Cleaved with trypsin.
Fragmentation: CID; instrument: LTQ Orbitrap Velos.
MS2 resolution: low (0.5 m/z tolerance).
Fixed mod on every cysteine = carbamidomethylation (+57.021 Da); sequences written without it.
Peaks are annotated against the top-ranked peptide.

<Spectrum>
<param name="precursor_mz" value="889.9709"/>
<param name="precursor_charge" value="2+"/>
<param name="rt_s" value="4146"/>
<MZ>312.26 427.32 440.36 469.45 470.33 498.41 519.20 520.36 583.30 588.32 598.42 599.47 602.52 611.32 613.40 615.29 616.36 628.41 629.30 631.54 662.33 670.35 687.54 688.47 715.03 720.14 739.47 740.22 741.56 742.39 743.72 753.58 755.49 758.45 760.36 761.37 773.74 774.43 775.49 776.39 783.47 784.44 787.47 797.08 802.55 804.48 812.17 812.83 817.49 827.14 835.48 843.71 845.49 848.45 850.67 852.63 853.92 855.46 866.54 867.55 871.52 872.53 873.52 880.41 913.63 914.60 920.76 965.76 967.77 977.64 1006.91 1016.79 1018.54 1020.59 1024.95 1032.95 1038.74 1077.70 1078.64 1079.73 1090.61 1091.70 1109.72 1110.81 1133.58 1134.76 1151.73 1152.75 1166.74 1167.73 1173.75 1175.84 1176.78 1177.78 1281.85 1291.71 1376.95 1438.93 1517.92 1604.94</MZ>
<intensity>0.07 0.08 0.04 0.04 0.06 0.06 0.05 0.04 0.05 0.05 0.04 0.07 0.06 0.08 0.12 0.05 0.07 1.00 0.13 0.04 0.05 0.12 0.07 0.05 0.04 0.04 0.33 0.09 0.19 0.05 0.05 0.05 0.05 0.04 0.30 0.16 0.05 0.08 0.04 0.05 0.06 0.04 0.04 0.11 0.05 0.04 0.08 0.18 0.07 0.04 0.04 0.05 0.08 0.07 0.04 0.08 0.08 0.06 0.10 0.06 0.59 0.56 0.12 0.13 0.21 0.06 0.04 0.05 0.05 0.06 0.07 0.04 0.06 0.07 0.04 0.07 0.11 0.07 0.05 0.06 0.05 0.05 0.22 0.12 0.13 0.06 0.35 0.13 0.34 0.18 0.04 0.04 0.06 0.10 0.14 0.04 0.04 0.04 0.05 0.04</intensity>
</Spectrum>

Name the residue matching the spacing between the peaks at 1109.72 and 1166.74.
A residue mass of 57.02, that of glycine (G), matches the observed gap of 57.02.

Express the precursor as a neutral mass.
Neutral mass = 2 × (m/z − 1.00728) = 1777.927 Da.

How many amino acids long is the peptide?
Residue count: 18.

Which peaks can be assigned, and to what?
628.41 -> y6, 741.56 -> y7 +L, 913.63 -> y9 +TA, 1109.72 -> y11 +PV, 1166.74 -> y12 +G, 1281.85 -> y13 +D, 797.08 -> y16^2+ +DPV, 498.41 -> b5, 613.40 -> b6 +D, 670.35 -> b7 +G, 866.54 -> b9 +PV, 1038.74 -> b11 +TA, 1151.73 -> b12 +L, 1376.95 -> b15 +PGA, 1604.94 -> b17 +EV, 848.45 -> b9-H2O, 1020.59 -> b11-H2O, 1133.58 -> b12-H2O, 470.33 -> a5, 739.47 -> y15^2+ or a8, 629.30 -> y6 isotope, 742.39 -> y7 isotope, 867.55 -> b9 isotope, 914.60 -> y9 isotope, 1110.81 -> y11 isotope, 1134.76 -> b12-H2O isotope, 1152.75 -> b12 isotope, 1167.73 -> y12 isotope

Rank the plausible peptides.
SVDPVDGPVTALPGAEVR
Chance of being right: 99%